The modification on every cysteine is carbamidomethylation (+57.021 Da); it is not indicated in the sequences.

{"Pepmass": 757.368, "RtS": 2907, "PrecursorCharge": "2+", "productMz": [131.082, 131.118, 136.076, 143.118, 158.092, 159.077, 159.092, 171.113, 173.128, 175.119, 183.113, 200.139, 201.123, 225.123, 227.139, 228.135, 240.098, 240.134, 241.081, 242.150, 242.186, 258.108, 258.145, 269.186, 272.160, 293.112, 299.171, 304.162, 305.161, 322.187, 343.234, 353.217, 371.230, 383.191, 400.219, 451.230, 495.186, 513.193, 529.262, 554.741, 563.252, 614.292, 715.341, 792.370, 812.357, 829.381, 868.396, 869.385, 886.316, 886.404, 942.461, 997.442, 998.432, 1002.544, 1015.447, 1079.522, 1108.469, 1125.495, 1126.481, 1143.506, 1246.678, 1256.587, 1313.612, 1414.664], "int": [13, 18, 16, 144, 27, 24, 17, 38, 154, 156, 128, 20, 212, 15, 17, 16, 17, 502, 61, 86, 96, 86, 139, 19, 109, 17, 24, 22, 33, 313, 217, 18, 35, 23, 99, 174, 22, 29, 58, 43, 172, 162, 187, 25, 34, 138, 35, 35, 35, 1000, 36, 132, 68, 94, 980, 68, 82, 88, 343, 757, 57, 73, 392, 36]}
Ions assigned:
* 175.119 = y1
* 322.187 = y2
* 451.230 = y3
* 614.292 = y4
* 715.341 = y5
* 829.381 = y6
* 886.404 = y7
* 1015.447 = y8
* 1143.506 = y9
* 1256.587 = y10
* 1313.612 = y11
* 1414.664 = y12
* 201.123 = b2
* 258.145 = b3
* 371.230 = b4
* 158.092 = y1-17
* 305.161 = y2-17
* 812.357 = y6-17
* 868.396 = y7-18
* 869.385 = y7-17
* 997.442 = y8-18
* 1125.495 = y9-18
* 1126.481 = y9-17
* 563.252 = y9-18^2
* 183.113 = b2-18
* 240.134 = b3-18
* 353.217 = b4-18
* 173.128 = a2
* 343.234 = a4
* 131.082 = int TG-28
* 143.118 = int GL-28
* 159.077 = int TG
* 171.113 = int GL
* 240.098 = int QE-18
* 242.150 = int LQ
* 258.108 = int QE
* 272.160 = int TGL
* 293.112 = int YE
* 299.171 = int GLQ
* 400.219 = int TGLQ
* 136.076 = imm. Y
Peptide call: VTGLQEGNTYEFR
How sure: 99%
Could also be: none in contention
Modified residues: none
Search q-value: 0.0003
From protein: Titin (Ttn, A2ASS6)
Location: 22422-22434
Protein's organism: Mus musculus

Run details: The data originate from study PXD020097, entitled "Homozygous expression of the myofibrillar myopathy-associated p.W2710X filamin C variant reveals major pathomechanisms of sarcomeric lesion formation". Biological source: Mus musculus. Sample conditions: material: soleus muscle fiber sarcoplasm, laser-microdissected; extract: tryptic digest. Enzyme: trypsin. The mass spectrometer was Q Exactive.